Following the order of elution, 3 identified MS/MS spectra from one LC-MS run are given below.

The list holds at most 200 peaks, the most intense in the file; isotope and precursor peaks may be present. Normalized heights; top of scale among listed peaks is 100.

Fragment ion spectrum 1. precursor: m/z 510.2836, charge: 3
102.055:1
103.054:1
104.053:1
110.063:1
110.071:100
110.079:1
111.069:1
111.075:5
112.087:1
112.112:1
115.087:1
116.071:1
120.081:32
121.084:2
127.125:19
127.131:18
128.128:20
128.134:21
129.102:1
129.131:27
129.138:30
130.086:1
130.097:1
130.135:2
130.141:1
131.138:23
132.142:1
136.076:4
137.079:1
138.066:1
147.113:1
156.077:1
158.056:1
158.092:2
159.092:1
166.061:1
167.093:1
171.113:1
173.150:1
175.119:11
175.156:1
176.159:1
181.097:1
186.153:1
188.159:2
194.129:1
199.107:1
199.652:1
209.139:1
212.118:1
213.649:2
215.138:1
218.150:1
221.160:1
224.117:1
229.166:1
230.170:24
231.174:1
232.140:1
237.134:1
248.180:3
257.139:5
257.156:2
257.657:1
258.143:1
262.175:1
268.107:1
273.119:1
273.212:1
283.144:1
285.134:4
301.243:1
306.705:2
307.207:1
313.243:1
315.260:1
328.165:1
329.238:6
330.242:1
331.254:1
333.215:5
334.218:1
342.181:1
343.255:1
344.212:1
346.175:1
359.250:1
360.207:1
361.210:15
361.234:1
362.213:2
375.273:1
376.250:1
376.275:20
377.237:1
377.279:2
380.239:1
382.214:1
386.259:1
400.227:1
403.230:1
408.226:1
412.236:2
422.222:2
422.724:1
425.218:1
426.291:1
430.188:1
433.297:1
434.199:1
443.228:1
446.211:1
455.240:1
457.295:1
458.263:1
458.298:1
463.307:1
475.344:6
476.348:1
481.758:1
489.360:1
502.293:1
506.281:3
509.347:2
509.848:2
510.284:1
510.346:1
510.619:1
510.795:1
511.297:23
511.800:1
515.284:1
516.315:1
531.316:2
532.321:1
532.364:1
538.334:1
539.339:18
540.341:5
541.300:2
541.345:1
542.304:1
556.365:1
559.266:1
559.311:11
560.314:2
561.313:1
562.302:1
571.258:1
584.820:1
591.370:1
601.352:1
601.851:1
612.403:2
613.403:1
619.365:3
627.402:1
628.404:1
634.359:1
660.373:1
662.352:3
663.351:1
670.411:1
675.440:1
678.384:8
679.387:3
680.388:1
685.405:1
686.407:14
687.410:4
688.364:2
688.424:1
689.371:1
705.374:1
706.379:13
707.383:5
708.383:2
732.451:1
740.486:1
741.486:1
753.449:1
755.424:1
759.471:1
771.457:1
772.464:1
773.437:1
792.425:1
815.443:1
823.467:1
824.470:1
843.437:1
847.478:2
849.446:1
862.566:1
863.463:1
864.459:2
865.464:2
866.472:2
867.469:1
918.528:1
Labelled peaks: 110.07 -> Imm-H | 120.08 -> Imm-F | 129.14 -> reporter | 129.13 -> reporter | 230.17 -> tag ion | 131.14 -> reporter | 128.13 -> reporter | 376.28 -> y1 | 128.13 -> reporter | 127.13 -> reporter | 539.34 -> y2 | 127.13 -> reporter | 361.21 -> b1 | 686.41 -> y3 | 706.38 -> b4 | 559.31 -> b3 | 678.38 -> a4 | 540.34 -> y2 isotope | 257.14 -> internal FH-CO | 333.22 -> a1 | 707.38 -> b4 isotope | 111.08 -> Imm-H isotope | 136.08 -> Imm-Y | 687.41 -> y3 isotope | 285.13 -> internal FH | 679.39 -> a4 isotope | 377.28 -> y1 isotope | 541.30 -> b3-H2O | 560.31 -> b3 isotope | 121.08 -> Imm-F isotope | 412.24 -> y4++ | 422.22 -> b5++ | 130.14 -> reporter | 531.32 -> a3 | 688.36 -> b4-H2O | 362.21 -> b1 isotope | 708.38 -> b4 2nd isotope | 422.72 -> b5++ isotope | 231.17 -> tag ion isotope | 823.47 -> y4 | 458.26 -> b2 | 181.10 -> internal PT-H2O | 510.28 -> parent+++ | 199.11 -> internal PT | 171.11 -> internal PT-CO | 584.82 -> y7++ | 843.44 -> b5 | 130.14 -> reporter | 541.35 -> y2 2nd isotope | 542.30 -> b3-H2O isotope | 132.14 -> reporter isotope | 328.17 -> internal PTF-H2O | 561.31 -> b3 2nd isotope | 510.62 -> parent+++ isotope | 824.47 -> y4 isotope | 334.22 -> a1 isotope | 689.37 -> b4-H2O isotope | 104.05 -> Imm-M | 680.39 -> a4 2nd isotope | 815.44 -> a5 | 359.25 -> y1-NH3 | 258.14 -> internal FH-CO isotope | 346.18 -> internal PTF | 532.32 -> a3 isotope | 137.08 -> Imm-Y isotope
Peptide: (+229.16)-MPTFHFYK(+229.16)
Reliability: 99%
Other possibilities: -
Monoisotopic mass: 1527.8314 Da
Intensity explained: 76%
Backbone bonds with an ion: 7 of 7
Precursor neutral mass: 1527.829 Da
Residues the ladder does not order: none

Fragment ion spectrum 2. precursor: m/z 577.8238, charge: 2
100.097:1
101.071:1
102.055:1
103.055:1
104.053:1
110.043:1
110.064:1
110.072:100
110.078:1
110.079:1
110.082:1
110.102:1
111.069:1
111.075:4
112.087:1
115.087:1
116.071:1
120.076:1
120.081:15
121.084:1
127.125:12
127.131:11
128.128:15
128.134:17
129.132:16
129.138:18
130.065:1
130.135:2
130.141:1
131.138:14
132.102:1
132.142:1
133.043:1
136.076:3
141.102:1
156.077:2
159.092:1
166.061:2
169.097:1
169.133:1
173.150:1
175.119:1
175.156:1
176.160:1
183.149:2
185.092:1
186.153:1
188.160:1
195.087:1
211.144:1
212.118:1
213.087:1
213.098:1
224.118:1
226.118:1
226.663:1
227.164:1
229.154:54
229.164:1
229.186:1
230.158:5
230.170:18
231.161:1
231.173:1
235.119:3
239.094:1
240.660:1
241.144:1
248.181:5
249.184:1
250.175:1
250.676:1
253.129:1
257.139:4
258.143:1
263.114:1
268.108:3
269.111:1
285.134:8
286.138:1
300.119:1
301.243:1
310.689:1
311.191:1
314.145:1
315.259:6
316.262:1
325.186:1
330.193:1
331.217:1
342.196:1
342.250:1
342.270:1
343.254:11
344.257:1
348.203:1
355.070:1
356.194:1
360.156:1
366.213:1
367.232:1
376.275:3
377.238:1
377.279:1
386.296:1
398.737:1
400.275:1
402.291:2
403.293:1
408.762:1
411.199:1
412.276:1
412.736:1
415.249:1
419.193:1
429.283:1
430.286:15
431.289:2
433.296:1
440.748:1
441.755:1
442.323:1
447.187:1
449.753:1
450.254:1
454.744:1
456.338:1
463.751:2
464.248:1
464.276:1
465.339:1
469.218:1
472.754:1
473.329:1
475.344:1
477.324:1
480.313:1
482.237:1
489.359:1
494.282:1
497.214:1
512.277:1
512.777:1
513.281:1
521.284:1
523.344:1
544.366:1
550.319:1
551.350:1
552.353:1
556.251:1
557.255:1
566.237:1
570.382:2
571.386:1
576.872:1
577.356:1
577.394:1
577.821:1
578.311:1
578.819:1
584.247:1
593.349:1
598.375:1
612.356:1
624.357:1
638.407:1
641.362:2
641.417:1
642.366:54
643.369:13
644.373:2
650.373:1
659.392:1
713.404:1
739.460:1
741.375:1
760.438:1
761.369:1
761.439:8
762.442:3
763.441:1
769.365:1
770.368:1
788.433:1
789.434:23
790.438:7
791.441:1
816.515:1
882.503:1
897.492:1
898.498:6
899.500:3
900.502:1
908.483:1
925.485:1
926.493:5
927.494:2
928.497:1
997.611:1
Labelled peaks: 110.07 -> Imm-H | 642.37 -> b4 | 229.15 -> y2 | 789.43 -> b5 | 230.17 -> tag ion | 129.14 -> reporter | 128.13 -> reporter | 129.13 -> reporter | 128.13 -> reporter | 430.29 -> b2 | 120.08 -> Imm-F | 131.14 -> reporter | 643.37 -> b4 isotope | 127.13 -> reporter | 343.25 -> b1 | 127.13 -> reporter | 761.44 -> a5 | 285.13 -> internal FH | 790.44 -> b5 isotope | 898.50 -> a6 | 315.26 -> a1 | 230.16 -> y2 isotope | 926.49 -> b6 | 257.14 -> internal FH-CO | 762.44 -> a5 isotope | 235.12 -> internal HP | 899.50 -> a6 isotope | 644.37 -> b4 2nd isotope | 431.29 -> b2 isotope | 402.29 -> a2 | 463.75 -> b6++ | 130.14 -> reporter | 927.49 -> b6 isotope | 348.20 -> y3-H2O | 791.44 -> b5 2nd isotope | 121.08 -> Imm-F isotope | 344.26 -> b1 isotope | 213.09 -> internal PD | 231.17 -> tag ion isotope | 366.21 -> y3 | 286.14 -> internal FH isotope | 130.14 -> reporter | 300.12 -> internal SPD | 577.82 -> parent++ | 412.28 -> b2-H2O | 316.26 -> a1 isotope | 185.09 -> internal SP | 928.50 -> b6 2nd isotope | 900.50 -> a6 2nd isotope | 497.21 -> internal PDFH | 258.14 -> internal FH-CO isotope | 763.44 -> a5 2nd isotope | 132.14 -> reporter isotope | 513.28 -> y4 | 464.25 -> b6++ isotope | 624.36 -> b4-H2O | 360.16 -> internal PDF | 211.14 -> y2-H2O | 512.28 -> b7++ | 454.74 -> b6-H2O++ | 132.10 -> y1 | 403.29 -> a2 isotope | 231.16 -> y2 2nd isotope | 512.78 -> b7++ isotope | 447.19 -> internal SPDF | 908.48 -> b6-H2O
Peptide: (+229.16)-LSPDFHPL
Reliability: 95%
Other possibilities: -
Monoisotopic mass: 1153.6334 Da
Intensity explained: 84%
Backbone bonds with an ion: 6 of 7
Protein's organism: Oreochromis niloticus
Precursor neutral mass: 1153.633 Da
Residues the ladder does not order: P3-D4

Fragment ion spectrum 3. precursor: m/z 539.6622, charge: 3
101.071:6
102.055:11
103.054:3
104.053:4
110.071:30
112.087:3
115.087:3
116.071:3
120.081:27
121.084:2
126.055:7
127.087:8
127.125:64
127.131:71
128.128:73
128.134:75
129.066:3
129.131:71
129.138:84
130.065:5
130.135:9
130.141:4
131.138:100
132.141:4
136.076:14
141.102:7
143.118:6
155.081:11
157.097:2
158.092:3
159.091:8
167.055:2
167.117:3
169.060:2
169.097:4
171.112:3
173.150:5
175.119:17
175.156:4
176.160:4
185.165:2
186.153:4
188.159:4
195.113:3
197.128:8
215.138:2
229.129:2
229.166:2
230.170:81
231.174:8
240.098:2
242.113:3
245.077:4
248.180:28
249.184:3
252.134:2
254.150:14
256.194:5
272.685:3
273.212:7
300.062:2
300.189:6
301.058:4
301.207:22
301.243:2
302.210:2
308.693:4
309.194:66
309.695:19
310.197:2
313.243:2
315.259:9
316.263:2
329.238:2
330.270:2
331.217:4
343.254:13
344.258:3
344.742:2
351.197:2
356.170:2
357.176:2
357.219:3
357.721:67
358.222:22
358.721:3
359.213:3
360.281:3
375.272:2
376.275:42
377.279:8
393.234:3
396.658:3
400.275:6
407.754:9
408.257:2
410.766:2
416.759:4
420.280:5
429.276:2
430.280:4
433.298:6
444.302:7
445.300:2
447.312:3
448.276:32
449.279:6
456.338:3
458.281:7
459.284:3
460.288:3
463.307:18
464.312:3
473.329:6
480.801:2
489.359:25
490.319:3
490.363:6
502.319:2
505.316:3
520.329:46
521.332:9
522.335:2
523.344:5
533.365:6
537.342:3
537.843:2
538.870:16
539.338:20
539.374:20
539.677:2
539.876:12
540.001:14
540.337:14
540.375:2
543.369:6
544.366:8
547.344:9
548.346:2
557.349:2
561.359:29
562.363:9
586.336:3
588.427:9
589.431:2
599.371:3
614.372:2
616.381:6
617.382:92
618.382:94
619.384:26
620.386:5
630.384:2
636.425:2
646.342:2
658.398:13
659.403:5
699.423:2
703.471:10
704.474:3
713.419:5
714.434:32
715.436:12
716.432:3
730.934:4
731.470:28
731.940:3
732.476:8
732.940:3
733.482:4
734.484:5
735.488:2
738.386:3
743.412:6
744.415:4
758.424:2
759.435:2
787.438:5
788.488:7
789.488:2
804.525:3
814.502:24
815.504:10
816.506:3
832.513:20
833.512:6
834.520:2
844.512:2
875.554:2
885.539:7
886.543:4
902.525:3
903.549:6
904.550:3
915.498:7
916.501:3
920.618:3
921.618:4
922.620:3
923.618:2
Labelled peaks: 131.14 -> reporter | 618.38 -> b4 | 617.38 -> y4 | 129.14 -> reporter | 230.17 -> tag ion | 128.13 -> reporter | 128.13 -> reporter | 127.13 -> reporter | 129.13 -> reporter | 357.72 -> y5++ | 309.19 -> y4++ | 127.13 -> reporter | 520.33 -> y3 | 376.28 -> y1 | 714.43 -> y5 | 448.28 -> b2 | 561.36 -> b3 | 731.47 -> b5 | 120.08 -> Imm-F | 619.38 -> b4 isotope | 814.50 -> b6-H2O | 358.22 -> y5++ isotope | 301.21 -> b1 | 832.51 -> b6 | 309.70 -> y4++ isotope | 463.31 -> y2 | 715.44 -> y5 isotope | 155.08 -> internal PG | 815.50 -> b6-H2O isotope | 703.47 -> a5 | 521.33 -> y3 isotope | 130.14 -> reporter | 562.36 -> b3 isotope | 377.28 -> y1 isotope | 197.13 -> internal LT-H2O | 127.09 -> internal PG-CO | 732.48 -> b5 isotope | 231.17 -> tag ion isotope | 273.21 -> a1 | 885.54 -> b7-H2O | 141.10 -> internal AP-CO | 300.19 -> y4-H2O++ | 143.12 -> internal LG-CO | 533.37 -> a3 | 449.28 -> b2 isotope | 833.51 -> b6 isotope | 903.55 -> b7 | 420.28 -> a2 | 620.39 -> b4 2nd isotope | 733.48 -> b5 2nd isotope | 130.14 -> reporter | 132.14 -> reporter isotope | 169.10 -> internal AP | 886.54 -> b7-H2O isotope | 195.11 -> internal PP | 704.47 -> a5 isotope | 599.37 -> y4-H2O | 171.11 -> internal LG | 358.72 -> y5++ 2nd isotope | 816.51 -> b6-H2O 2nd isotope | 167.12 -> internal PP-CO | 904.55 -> b7 isotope | 464.31 -> y2 isotope | 242.11 -> internal PGS | 310.20 -> y4++ 2nd isotope | 215.14 -> internal LT | 875.55 -> a7 | 252.13 -> internal PPG | 302.21 -> b1 isotope | 834.52 -> b6 2nd isotope | 121.08 -> Imm-F isotope | 522.34 -> y3 2nd isotope | 502.32 -> y3-H2O | 445.30 -> y2-H2O
Peptide: (+229.16)-AFLGLTAPPGSK(+229.16)
Reliability: 99%
Other possibilities: -
Monoisotopic mass: 1615.9703 Da
Intensity explained: 70%
Backbone bonds with an ion: 11 of 11
Protein's organism: Oreochromis niloticus
Precursor neutral mass: 1615.965 Da
Residues the ladder does not order: none

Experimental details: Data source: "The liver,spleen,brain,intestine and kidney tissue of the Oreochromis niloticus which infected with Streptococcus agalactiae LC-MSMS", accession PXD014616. The sample originates from Oreochromis niloticus niloticus. The sample: fraction: 10. Proteins were cut into peptides with trypsin. Recorded with HCD fragmentation (instrument: Q Exactive).